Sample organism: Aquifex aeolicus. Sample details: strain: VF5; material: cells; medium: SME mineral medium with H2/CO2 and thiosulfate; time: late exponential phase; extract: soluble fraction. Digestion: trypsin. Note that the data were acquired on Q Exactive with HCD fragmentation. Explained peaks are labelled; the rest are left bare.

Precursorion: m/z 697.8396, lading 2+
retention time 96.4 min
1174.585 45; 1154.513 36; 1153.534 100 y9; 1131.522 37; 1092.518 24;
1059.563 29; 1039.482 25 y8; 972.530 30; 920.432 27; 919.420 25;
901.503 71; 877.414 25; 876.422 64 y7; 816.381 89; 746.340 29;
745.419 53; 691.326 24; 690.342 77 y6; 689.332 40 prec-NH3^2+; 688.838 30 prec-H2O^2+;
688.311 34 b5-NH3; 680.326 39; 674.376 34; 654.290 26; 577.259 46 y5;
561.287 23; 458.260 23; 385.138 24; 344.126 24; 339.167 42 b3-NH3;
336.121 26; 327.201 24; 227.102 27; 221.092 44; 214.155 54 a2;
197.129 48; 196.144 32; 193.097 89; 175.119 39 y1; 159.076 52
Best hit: QINYWLSEEGR (90%)
PTMs: none | Molecular formula: C62H91N17O20 | Mass error: +1.4 ppm
Probably mixed in: GYDSAGVALIEDGK (2+, m/z 697.84): b2 at 221.092; b3 at 336.121; y5 at 561.287; y6 at 674.376; y9 at 901.503; y10 at 972.530; y11 at 1059.563